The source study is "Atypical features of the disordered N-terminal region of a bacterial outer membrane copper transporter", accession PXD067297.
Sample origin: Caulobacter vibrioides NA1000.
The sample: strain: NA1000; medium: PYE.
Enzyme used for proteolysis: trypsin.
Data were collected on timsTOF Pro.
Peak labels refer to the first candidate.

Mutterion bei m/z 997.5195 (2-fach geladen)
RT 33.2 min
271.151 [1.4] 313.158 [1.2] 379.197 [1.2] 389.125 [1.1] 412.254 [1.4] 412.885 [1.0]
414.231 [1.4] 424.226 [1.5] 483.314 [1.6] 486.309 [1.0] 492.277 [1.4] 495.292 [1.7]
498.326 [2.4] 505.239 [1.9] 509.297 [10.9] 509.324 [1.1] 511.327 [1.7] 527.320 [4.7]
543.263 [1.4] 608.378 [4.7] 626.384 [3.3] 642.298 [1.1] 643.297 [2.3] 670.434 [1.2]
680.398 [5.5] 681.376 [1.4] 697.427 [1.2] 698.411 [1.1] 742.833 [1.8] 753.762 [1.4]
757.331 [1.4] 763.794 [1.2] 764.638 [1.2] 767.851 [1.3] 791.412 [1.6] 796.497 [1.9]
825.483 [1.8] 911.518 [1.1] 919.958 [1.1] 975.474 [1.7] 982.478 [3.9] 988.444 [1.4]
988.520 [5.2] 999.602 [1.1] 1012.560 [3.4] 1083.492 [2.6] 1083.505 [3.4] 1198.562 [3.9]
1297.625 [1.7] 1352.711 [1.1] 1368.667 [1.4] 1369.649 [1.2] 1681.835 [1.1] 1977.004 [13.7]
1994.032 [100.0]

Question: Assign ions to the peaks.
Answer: y5 at 505.24, y6 at 642.30, y10 at 982.48, y11 at 1083.51, y12 at 1198.56, y13 at 1297.63, y14 at 1368.67, y17 at 1681.84, b4 at 414.23, b5 at 527.32, b6 at 626.38, b7 at 697.43, b8 at 796.50, b9 at 911.52, b10 at 1012.56, b6-H2O at 608.38, b7-NH3 at 680.40, parent-H2O²⁺ at 988.52, parent at 1994.03

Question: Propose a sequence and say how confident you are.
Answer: QALTIVAVDTPSGVHGDTGR
Confidence: almost certain